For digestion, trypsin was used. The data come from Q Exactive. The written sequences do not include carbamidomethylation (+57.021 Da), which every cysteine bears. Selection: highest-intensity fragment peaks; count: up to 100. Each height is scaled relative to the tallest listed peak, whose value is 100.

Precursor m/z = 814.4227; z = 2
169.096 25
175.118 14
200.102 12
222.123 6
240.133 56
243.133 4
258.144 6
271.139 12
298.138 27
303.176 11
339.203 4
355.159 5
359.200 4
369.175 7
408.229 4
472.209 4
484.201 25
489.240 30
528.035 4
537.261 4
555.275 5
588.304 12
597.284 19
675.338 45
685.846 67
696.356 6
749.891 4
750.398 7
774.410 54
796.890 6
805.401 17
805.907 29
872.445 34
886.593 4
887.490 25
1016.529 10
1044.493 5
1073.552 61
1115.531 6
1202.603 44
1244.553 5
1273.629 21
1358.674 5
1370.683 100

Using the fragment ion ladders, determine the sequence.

The precursor m/z of 814.4227 at charge 2+ translates to a neutral mass of 1626.831 Da.

y ions, from the C-terminus, starting at water plus a proton (19.018):
y1 175.118: +156.100 = R
y? 303.176: +128.058 = possibly Q, or A + G
y? 489.240: +186.064 = possibly W, or A + D, or E + G
y? 588.304: +99.064 = V
y? 675.338: +87.034 = S
y? 774.410: +99.072 = V
y? 887.490: +113.080 = L/I
y? 1016.529: +129.039 = E
y? 1073.552: +57.023 = G
y? 1202.603: +129.051 = E
y? 1273.629: +71.026 = A
y? 1370.683: +97.054 = P
Gap between the last y ion and the whole peptide (MH+): 257.16 = possibly E + K, or R + T

From a start of one proton (1.007), the b ions read from the N-terminal end:
b2 258.144: +257.137 = possibly E + K, or R + T
b? 555.275: +297.131 = residues not identified by this step

So far the sequence reads [gap 257.137]PAEGELVSV[gap 186.064][gap 128.058]R, with masses in place of the unread parts. Mass does not tell L from I, so L stands for either.

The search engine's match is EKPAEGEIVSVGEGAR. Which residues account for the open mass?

257.137 Da is EK, whose residues add up to 257.138.
186.064 Da is GE, whose residues add up to 186.064.
128.058 Da is GA, whose residues add up to 128.059.
Calculated mass 1626.821 Da; observed 1626.831 Da.

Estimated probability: 90%
Annotated peaks:
175.12 y(1)
303.18 y(3)
489.24 y(5)
588.30 y(6)
675.34 y(7)
774.41 y(8)
887.49 y(9)
1016.53 y(10)
1073.55 y(11)
1202.60 y(12)
1273.63 y(13)
1370.68 y(14)
685.85 y(14)^2+
749.89 y(15)^2+
258.14 b(2)
555.28 b(5)
472.21 y(5)-NH3
240.13 b(2)-H2O
537.26 b(5)-H2O
805.91 prec-NH3^2+
169.10 internal PA
243.13 internal EI
298.14 internal PAE
355.16 internal PAEG
484.20 internal PAEGE
597.28 internal PAEGEI
750.40 y(15)^2+ isotope